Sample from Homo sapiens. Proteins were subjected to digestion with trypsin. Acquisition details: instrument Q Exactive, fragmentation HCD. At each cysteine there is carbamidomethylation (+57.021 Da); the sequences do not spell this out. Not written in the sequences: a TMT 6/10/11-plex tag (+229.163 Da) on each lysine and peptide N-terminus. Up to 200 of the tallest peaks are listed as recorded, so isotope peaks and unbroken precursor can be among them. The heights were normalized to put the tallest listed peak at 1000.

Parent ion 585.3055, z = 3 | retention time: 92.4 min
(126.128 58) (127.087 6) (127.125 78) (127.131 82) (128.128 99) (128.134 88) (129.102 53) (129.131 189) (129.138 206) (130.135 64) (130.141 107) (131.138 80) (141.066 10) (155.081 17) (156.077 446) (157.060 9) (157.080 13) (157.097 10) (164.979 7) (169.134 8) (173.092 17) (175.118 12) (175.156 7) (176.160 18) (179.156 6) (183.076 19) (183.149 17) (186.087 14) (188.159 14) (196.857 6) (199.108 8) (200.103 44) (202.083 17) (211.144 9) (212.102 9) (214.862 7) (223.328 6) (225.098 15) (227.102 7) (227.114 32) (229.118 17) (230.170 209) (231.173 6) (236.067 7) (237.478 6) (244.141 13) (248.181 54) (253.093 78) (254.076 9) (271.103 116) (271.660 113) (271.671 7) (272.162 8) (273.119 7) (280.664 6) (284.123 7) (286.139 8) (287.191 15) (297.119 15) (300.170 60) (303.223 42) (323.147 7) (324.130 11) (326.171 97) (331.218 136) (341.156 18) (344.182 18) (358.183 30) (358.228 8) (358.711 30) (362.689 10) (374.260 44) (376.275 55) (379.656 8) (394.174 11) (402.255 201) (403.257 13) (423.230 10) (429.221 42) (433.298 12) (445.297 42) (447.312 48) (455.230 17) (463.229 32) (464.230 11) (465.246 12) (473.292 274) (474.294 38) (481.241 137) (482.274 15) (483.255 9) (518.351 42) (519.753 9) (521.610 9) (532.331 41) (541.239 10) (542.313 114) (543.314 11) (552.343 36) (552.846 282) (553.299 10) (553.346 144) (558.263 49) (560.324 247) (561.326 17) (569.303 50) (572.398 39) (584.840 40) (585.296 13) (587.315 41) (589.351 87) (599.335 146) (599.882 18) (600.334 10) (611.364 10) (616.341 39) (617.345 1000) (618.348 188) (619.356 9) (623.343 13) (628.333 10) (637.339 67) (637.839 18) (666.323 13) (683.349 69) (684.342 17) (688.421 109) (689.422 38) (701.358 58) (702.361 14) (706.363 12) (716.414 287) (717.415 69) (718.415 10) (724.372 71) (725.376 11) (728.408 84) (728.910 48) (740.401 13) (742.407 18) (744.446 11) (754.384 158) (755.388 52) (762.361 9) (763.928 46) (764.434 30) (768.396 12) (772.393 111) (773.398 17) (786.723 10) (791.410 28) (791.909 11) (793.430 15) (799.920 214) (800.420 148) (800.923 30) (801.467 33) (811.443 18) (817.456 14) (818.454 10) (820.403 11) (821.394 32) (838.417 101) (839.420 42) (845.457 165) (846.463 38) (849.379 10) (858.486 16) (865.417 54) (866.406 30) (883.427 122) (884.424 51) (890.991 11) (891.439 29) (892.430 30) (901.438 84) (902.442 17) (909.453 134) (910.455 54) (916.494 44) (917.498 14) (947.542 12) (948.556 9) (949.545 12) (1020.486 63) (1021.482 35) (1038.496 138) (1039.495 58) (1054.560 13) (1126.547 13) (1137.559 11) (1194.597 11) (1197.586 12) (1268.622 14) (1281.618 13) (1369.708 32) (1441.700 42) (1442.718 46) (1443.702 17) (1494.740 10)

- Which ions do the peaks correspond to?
  156.077 is y1 +H, 271.103 is y2 +D, 481.241 is y4 +PL, 637.339 is y5 +R, 724.372 is y6 +S, 362.689 is y6 2+, 838.417 is y7 +N, 909.453 is y8 +A, 455.230 is y8 2+, 1038.496 is y9 +E, 519.753 is y9 2+, 1137.559 is y10 +V, 1194.597 is y11 +G, 1281.618 is y12 +S, 331.218 is b1 +T, 402.255 is b2 +A, 473.292 is b3 +A, 560.324 is b4 +S, 617.345 is b5 +G, 716.414 is b6 +V, 845.457 is b7 +E, 916.494 is b8 +A, 742.407 is b13 2+, 799.920 is b14 2+ +D, 253.093 is y2-H2O, 463.229 is y4-H2O, 706.363 is y6-H2O, 820.403 is y7-H2O, 821.394 is y7-NH3, 891.439 is y8-H2O, 892.430 is y8-NH3, 1020.486 is y9-H2O, 542.313 is b4-H2O, 599.335 is b5-H2O, 628.333 is b11-H2O 2+, 791.410 is b14-NH3 2+, 303.223 is a1, 374.260 is a2, 445.297 is a3, 532.331 is a4, 589.351 is a5, 688.421 is a6, 817.456 is a7, 129.102 is internal GV-CO, 157.097 is internal GV, 183.149 is internal PL-CO, 186.087 is internal AN, 202.083 is internal NS, 211.144 is internal PL, 229.118 is internal VE, 244.141 is internal SR, 273.119 is internal ANS, 286.139 is internal GVE, 326.171 is internal PLD, 358.183 is internal NSR, 429.221 is internal ANSR, 482.274 is internal RPLD, 230.170 is intact tag, 126.128 is reporter, 127.125 is reporter, 127.131 is reporter, 128.128 is reporter, 128.134 is reporter, 129.131 is reporter, 129.138 is reporter, 130.135 is reporter, 130.141 is reporter, 131.138 is reporter, 157.080 is y1 iso1, 231.173 is intact tag iso1, 403.257 is b2 iso1, 464.230 is y4-H2O iso1, 474.294 is b3 iso1, 543.314 is b4-H2O iso1, 561.326 is b4 iso1, 600.334 is b5-H2O iso1, 618.348 is b5 iso1, 619.356 is b5 iso2, 689.422 is a6 iso1, 717.415 is b6 iso1, 718.415 is b6 iso2, 725.376 is y6 iso1, 791.909 is b14-NH3 2+ iso1, 800.420 is b14 2+ iso1, 800.923 is b14 2+ iso2, 818.454 is a7 iso1, 839.420 is y7 iso1, 846.463 is b7 iso1, 910.455 is y8 iso1, 917.498 is b8 iso1, 1021.482 is y9-H2O iso1, 1039.495 is y9 iso1

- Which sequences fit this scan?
  TAASGVEANSRPLDH - 99%